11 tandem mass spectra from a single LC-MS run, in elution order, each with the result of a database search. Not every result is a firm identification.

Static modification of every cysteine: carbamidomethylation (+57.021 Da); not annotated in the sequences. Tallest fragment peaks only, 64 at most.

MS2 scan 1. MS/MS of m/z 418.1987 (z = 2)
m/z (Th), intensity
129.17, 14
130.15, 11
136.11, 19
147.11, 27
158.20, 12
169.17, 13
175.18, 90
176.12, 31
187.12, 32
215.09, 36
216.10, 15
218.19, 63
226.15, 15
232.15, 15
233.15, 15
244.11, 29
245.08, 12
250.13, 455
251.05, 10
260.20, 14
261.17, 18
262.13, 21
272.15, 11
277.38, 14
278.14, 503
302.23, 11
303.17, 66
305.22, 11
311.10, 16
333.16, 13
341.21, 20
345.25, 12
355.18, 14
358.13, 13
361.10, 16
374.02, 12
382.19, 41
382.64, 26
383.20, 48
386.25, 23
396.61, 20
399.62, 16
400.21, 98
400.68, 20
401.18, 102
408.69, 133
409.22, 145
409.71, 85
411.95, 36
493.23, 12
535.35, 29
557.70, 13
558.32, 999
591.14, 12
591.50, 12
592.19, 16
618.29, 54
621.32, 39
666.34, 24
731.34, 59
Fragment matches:
y1: 147.11
y2: 218.19
y5: 558.32
b2: 278.14
b5: 618.29
a2: 250.13
parent-H2O 2+: 409.22
Leading candidate: NYPQDAK, probability 0.75

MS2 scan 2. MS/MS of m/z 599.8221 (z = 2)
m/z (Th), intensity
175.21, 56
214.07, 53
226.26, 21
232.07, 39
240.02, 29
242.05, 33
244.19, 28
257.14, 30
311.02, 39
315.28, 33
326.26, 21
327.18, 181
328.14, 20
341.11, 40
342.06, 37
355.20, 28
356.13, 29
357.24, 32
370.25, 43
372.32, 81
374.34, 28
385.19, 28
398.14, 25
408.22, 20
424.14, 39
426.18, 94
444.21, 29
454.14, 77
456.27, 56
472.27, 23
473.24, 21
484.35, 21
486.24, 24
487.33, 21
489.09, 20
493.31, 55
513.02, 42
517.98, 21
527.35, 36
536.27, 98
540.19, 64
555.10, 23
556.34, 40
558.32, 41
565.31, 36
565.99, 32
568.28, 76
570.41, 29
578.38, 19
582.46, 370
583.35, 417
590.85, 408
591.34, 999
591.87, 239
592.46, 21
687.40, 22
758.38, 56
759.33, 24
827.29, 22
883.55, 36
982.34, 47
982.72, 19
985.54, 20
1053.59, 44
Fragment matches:
y2: 244.19
y3: 372.32
y5: 558.32
y6: 687.40
y7: 758.38
y10 2+: 536.27
b2: 257.14
b8: 827.29
y3-NH3: 355.20
y10-NH3: 1053.59
b2-NH3: 240.02
b3-NH3: 311.02
b4-NH3: 424.14
parent-H2O 2+: 590.85
y7 13C: 759.33
Leading candidate: QQALAEADKPK, probability 0.99
Elemental formula: C51H87N15O18 | Theoretical neutral mass: 1197.6354 Da | Error: -4.8 ppm | Explained intensity: 21% | Bonds covered: 7 of 10 | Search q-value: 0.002 | Order taken from the database: A3-L4, A7-D8, P10-K11

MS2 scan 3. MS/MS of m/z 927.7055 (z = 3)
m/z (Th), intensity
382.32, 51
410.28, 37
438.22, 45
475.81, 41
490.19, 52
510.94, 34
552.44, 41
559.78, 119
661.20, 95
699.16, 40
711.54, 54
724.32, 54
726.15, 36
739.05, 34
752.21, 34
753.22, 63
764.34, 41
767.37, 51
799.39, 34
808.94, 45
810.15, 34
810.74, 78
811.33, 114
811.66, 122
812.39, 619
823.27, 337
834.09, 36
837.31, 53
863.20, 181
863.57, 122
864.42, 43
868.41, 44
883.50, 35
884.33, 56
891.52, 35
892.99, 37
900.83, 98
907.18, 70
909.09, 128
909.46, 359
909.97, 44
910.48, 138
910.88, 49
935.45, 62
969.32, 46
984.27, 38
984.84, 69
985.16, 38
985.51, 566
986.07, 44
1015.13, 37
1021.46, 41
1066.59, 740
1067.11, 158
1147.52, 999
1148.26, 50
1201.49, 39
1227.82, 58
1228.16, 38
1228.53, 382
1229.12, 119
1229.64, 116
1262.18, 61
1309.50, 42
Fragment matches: -
Leading candidate: no peptide assigned

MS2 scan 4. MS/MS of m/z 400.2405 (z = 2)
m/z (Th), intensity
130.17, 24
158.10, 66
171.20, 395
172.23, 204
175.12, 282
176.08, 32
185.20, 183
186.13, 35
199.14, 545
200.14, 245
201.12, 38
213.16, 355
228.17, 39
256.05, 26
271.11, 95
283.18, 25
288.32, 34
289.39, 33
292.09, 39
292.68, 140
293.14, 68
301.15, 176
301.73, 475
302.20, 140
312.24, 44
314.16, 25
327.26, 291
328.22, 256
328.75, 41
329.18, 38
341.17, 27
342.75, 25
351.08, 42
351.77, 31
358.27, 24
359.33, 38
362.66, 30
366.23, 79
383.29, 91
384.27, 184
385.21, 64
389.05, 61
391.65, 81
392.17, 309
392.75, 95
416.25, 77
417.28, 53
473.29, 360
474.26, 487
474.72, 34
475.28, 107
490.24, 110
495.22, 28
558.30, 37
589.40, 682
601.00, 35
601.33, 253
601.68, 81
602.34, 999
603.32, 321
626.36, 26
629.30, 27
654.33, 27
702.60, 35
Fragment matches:
y1: 175.12
y2: 288.32
y3: 359.33
y4: 416.25
y5: 473.29
y6: 601.33
y6 2+: 301.15
b2: 199.14
b3: 327.26
b4: 384.27
y1-NH3: 158.10
y2-NH3: 271.11
b4-H2O: 366.23
b6-NH3: 495.22
a2: 171.20
b4 13C: 385.21
Leading candidate: VVQGGALR, probability 0.98
Elemental formula: C34H62N12O10 | Theoretical neutral mass: 798.4712 Da | Error: -5.9 ppm | Explained intensity: 32% | Bonds covered: 6 of 7 | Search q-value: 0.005 | Order taken from the database: none

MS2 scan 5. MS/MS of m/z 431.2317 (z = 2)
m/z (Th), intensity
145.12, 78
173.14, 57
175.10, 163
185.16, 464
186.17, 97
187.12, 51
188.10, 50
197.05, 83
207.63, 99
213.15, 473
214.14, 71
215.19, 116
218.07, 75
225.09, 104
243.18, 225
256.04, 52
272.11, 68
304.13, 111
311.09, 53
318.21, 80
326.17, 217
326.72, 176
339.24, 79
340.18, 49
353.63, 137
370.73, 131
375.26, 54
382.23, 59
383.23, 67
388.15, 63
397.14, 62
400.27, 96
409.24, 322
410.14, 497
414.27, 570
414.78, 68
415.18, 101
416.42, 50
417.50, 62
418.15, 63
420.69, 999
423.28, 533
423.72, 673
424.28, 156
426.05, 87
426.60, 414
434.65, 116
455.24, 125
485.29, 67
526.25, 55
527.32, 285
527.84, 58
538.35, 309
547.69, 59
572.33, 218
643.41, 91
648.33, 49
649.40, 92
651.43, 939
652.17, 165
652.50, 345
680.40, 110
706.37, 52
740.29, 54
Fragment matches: -
Leading candidate: not identified

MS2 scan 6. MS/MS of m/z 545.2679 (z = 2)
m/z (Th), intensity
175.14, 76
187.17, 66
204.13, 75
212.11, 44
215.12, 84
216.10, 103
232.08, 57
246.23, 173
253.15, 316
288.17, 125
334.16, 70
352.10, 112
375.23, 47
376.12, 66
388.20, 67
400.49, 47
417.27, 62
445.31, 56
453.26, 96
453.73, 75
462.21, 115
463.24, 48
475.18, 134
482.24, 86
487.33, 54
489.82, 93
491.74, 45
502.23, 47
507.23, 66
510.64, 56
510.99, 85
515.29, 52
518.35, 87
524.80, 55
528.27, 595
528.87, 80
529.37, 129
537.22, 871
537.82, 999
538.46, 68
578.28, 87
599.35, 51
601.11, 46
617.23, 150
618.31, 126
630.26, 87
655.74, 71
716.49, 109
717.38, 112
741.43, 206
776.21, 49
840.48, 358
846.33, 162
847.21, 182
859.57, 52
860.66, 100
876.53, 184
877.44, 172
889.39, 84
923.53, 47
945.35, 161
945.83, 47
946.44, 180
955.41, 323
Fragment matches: -
Leading candidate: unidentified

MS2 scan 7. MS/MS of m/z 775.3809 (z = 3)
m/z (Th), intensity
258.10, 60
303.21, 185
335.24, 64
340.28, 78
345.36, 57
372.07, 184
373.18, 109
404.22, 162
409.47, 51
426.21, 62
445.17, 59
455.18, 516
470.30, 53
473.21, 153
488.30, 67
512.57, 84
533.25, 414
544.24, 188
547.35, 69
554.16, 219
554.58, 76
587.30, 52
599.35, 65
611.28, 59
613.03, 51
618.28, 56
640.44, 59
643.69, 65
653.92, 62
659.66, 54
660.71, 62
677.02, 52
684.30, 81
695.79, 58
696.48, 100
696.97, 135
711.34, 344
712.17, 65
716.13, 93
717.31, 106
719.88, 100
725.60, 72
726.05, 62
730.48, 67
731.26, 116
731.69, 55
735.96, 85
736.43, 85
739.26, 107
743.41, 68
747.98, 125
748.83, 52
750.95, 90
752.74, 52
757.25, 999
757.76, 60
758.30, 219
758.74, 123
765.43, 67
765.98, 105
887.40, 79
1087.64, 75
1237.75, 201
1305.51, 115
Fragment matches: -
Leading candidate: not identified

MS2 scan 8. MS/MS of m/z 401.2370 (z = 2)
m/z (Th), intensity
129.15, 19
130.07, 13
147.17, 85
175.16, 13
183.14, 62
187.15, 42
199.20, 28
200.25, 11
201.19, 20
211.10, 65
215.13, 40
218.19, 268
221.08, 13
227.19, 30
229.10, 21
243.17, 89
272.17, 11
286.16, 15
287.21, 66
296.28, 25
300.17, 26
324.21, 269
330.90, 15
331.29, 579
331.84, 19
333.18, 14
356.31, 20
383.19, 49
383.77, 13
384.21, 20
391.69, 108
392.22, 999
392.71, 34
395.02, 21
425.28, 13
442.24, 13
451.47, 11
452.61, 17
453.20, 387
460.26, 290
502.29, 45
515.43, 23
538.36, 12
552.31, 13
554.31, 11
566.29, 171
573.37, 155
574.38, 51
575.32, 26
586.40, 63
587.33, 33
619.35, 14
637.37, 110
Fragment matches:
y1: 147.17
y2: 218.19
y3: 331.29
y4: 460.26
y5: 573.37
y5 2+: 287.21
b2: 229.10
b2-H2O: 211.10
b3-H2O: 324.21
b4-H2O: 453.20
b5-H2O: 566.29
b6-H2O: 637.37
parent-H2O 2+: 392.22
y5 13C: 574.38
Leading candidate: EVLELAK, probability 0.90
Elemental formula: C36H64N8O12 | Theoretical neutral mass: 800.4644 Da | Error: -6.1 ppm | Explained intensity: 77% | Bonds covered: 5 of 6 | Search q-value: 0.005 | Order taken from the database: E1-V2

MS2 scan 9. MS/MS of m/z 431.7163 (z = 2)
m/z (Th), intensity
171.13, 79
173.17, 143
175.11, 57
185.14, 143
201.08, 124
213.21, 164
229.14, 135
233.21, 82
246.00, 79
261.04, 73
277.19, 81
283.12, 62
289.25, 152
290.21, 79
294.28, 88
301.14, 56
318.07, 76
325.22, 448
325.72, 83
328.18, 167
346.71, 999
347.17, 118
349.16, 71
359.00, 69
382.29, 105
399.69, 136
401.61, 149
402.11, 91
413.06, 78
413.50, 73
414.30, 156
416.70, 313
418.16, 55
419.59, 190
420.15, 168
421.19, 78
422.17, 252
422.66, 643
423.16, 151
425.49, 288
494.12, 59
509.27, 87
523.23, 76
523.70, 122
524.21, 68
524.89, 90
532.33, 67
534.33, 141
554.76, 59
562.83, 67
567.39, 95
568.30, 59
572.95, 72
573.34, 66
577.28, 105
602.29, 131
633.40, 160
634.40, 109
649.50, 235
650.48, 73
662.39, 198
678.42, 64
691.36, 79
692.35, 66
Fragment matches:
y2: 261.04
y5: 577.28
y5 2+: 289.25
b2: 229.14
b4: 414.30
b6: 602.29
y3-NH3: 301.14
a2: 201.08
parent-H2O 2+: 422.66
Leading candidate: MPGKMGNK, probability 0.50

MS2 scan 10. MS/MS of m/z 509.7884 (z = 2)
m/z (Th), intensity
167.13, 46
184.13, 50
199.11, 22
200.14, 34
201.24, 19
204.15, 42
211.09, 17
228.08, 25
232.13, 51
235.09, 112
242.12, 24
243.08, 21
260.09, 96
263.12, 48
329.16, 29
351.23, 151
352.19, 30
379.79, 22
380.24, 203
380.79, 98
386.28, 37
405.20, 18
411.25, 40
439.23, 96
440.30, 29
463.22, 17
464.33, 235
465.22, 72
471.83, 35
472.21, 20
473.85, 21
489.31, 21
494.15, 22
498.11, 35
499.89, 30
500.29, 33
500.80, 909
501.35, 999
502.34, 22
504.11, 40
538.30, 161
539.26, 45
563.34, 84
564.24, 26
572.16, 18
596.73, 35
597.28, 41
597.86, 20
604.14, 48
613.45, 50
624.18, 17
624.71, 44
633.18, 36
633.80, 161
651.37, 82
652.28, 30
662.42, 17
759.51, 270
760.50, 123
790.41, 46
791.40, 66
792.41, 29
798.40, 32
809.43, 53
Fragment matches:
y2: 204.15
y3: 351.23
y4: 464.33
y5: 563.34
y7: 759.51
y7 2+: 380.24
b2: 260.09
b2-H2O: 242.12
b4-NH3: 439.23
b5-NH3: 538.30
b6-NH3: 651.37
b7-NH3: 798.40
a2: 232.13
a3: 329.16
parent-H2O 2+: 500.80
y3 13C: 352.19
b4-NH3 13C: 440.30
y4 13C: 465.22
b5-NH3 13C: 539.26
y5 13C: 564.24
b6-NH3 13C: 652.28
y7 13C: 760.50
Leading candidate: QMPVVLFGK, probability 0.95
Elemental formula: C48H79N11O11S | Theoretical neutral mass: 1017.5681 Da | Error: -5.8 ppm | Explained intensity: 52% | Bonds covered: 5 of 8 | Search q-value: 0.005 | Order taken from the database: Q1-M2, P3-V4, G8-K9

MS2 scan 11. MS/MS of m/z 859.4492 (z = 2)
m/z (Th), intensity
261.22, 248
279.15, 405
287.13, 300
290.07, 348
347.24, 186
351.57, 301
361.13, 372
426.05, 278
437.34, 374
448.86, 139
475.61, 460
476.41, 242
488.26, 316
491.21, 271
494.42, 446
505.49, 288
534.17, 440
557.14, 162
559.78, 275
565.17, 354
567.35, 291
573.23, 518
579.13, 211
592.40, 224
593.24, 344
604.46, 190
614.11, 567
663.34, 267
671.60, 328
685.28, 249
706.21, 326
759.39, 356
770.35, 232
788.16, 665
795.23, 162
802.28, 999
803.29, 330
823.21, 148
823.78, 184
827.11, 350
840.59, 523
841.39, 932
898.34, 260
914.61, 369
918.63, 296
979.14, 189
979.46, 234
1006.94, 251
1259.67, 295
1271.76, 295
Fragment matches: -
Leading candidate: unidentified

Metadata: Source organism: Prymnesium parvum. The protease here was trypsin. How were the spectra acquired? On Orbitrap Fusion, using CID. Fragment masses are of low resolution, good to about 0.5 m/z.